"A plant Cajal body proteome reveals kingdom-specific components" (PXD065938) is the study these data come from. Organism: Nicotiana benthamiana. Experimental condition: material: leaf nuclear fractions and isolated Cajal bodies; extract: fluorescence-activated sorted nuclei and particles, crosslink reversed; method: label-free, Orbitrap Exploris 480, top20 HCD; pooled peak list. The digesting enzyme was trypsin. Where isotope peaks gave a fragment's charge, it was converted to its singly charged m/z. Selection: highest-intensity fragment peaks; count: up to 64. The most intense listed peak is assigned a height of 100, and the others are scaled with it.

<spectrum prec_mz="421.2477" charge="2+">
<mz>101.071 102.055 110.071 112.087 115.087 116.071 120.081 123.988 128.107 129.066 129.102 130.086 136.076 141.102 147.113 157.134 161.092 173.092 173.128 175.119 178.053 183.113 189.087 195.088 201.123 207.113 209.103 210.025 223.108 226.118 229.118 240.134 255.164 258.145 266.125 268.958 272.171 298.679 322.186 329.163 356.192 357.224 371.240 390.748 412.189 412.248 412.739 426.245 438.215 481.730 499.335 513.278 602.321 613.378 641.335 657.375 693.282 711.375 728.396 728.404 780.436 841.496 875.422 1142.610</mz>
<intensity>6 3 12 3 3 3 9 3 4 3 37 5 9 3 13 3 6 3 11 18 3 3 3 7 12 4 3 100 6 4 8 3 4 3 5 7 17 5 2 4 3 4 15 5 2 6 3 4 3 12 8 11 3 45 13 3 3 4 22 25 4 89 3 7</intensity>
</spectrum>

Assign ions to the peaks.
175.119 → y1 +R
272.171 → y2 +P
371.240 → y3 +V
499.335 → y4 +K
613.378 → y5 +N
728.404 → y6 +D
229.118 → b2 +ID
298.679 → y5-NH3++
711.375 → y6-NH3
356.192 → y6-NH3++
201.123 → a2
412.739 → parent-NH3++
112.087 → R-NH3 immonium

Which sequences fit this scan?
IDNKVPR [0.99]

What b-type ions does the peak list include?
b2.

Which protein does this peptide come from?
Uncharacterized protein LOC104217764 (LOC104217764, A0A1U7VE98, Nicotiana sylvestris), residues 398 to 404; number of other genes with the same peptide: 2.